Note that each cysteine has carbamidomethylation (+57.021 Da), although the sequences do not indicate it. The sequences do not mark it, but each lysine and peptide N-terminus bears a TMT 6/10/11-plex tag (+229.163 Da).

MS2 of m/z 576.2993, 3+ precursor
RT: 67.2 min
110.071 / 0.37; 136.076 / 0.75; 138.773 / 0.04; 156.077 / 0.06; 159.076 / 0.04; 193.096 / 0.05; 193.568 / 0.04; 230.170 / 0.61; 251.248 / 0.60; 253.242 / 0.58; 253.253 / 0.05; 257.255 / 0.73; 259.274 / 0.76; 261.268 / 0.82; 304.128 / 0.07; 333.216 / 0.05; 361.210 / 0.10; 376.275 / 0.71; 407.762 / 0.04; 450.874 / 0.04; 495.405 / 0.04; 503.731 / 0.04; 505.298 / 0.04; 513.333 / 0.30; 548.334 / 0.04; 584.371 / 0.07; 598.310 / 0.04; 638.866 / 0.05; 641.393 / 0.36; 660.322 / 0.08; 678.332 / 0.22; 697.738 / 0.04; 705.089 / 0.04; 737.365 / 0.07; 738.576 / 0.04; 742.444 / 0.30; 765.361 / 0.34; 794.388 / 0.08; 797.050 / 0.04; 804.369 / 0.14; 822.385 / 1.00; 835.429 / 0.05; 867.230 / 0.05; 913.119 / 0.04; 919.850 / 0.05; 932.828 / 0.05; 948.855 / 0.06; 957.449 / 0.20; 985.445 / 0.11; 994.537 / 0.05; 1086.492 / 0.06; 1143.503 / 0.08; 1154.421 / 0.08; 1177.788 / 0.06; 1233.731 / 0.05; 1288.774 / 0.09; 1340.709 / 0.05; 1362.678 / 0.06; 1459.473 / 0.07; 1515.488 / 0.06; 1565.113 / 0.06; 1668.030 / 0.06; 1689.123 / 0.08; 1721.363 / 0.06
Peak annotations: 376.275 [y1] | 513.333 [y2] | 584.371 [y3] | 641.393 [y4] | 742.444 [y5] | 361.210 [b1] | 678.332 [b4] | 765.361 [b5] | 822.385 [b6] | 985.445 [b7] | 1086.492 [b8] | 1143.503 [b9] | 660.322 [b4-H2O] | 804.369 [b6-H2O] | 333.216 [a1] | 737.365 [a5] | 794.388 [a6] | 957.449 [a7] | 159.076 [int. TG] | 110.071 [immonium H] | 136.076 [immonium Y] | 230.170 [tag ion]
Best hit: MTDTSGYTGAHK
How sure: 0.99
Modified residues: only the fixed ones
Elemental formula: C68[13C]8H121N17[15N]2O24S
Mass error: -0.1 ppm
Share of listed intensity explained: 53%
Backbone bonds with an ion: 9 of 11
Species: Mytilus galloprovincialis
Residues whose order the peaks leave open: T2-T4

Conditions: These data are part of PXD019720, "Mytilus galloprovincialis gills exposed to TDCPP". The sample is from Mytilus galloprovincialis. Sample details: run type: fraction series; material: gills; mixed conditions: control, solvent control (acetone) and TDCPP 10 µg/L at 7 and 28 days; extract: high pH reversed-phase peptide fraction; fraction: fraction 7. Proteolysis was carried out with trypsin. Mass spectrometer used: LTQ Orbitrap Elite.